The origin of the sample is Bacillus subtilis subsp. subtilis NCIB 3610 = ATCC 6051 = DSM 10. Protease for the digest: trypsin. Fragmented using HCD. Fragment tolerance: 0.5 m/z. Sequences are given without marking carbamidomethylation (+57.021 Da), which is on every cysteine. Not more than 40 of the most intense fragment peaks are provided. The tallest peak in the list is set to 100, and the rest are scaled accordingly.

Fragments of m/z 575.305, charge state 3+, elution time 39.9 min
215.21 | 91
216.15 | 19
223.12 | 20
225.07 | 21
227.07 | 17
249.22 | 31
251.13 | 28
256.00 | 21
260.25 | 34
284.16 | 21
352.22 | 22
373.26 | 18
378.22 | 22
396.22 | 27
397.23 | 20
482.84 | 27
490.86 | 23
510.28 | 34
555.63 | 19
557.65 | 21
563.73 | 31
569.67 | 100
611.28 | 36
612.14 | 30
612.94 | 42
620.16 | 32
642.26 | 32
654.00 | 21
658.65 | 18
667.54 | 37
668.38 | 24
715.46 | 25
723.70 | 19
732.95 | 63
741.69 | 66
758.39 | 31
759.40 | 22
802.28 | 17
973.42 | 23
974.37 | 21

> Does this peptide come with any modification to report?
No reportable modification.

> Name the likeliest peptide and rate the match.
EIEEHLSQFTHIIK
Probability correct: 99%

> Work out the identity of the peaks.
{"a2": 215.21, "b2-H2O": 225.07, "y2": 260.25, "y3": 373.26, "y4": 510.28, "b9^2": 557.65, "parent-H2O^3": 569.67, "y5": 611.28, "b5-H2O": 620.16, "b12^2": 732.95, "y12^2": 741.69, "y6": 758.39, "y8": 973.42}

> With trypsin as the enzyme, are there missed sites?
No missed sites.

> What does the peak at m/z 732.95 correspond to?
m/z 732.95 is due to b12^2, that is, the first 12 residues (EIEEHLSQFTHI), charge 2+.